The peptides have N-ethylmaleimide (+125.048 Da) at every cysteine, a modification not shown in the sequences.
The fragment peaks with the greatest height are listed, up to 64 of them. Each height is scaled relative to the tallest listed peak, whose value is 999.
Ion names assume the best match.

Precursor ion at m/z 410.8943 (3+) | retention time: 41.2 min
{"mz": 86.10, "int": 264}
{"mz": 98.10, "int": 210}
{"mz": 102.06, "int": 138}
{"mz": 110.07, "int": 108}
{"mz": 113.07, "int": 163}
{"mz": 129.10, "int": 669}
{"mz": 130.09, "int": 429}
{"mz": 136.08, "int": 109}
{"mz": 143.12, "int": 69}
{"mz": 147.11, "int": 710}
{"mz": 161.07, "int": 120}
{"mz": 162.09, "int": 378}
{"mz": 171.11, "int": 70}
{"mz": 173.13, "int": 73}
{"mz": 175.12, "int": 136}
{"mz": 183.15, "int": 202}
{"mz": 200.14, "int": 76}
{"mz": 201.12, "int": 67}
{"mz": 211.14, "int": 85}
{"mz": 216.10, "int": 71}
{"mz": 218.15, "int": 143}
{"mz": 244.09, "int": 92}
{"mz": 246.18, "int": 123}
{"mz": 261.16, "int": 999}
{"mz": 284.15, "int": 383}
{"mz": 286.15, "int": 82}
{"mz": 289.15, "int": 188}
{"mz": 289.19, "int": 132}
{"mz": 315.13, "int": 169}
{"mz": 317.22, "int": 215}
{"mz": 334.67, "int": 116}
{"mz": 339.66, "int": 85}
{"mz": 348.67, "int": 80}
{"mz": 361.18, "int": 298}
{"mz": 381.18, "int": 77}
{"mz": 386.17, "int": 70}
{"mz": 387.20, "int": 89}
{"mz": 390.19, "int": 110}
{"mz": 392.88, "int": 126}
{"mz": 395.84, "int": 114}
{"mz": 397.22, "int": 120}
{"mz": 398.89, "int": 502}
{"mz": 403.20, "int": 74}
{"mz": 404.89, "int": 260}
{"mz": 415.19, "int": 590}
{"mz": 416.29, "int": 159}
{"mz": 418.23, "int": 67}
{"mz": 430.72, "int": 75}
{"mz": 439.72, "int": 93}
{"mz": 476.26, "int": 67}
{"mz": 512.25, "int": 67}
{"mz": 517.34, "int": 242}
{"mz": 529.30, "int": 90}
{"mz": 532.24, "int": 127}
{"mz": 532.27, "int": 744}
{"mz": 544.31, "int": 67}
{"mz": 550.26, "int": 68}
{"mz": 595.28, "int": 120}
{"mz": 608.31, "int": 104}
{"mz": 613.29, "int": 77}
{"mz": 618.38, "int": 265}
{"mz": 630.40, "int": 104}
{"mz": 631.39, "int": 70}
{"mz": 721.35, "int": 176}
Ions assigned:
m/z 147.11: y1
m/z 246.18: y2
m/z 317.22: y3
m/z 416.29: y4
m/z 517.34: y5
m/z 618.38: y6
m/z 286.15: b2
m/z 415.19: b3
m/z 512.25: b4
m/z 613.29: b5
m/z 129.10: y1-H2O
m/z 130.09: y1-NH3
m/z 595.28: b5-H2O
m/z 348.67: b6-H2O^2
m/z 387.20: a3
m/z 404.89: parent-H2O^3
m/z 102.06: E immonium
Plausible peptides:
  REEPTTTVAVK | 99%
Molecular formula: C52H91N15O19 | Calculated monoisotopic mass: 1229.6616 Da | Intensity explained: 35% | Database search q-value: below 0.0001 | Precursor neutral mass: 1229.661 Da | Order not shown by the fragments: R1-E2

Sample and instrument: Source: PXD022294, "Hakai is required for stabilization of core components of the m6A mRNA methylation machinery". Sample origin: Drosophila melanogaster. Recorded for this sample: strain: S2R+; material: cells; genotype: control knockdown (lacZ dsRNA). Protein digestion was performed with trypsin. Mass spectrometer: Q Exactive Plus. Fragmentation method: HCD.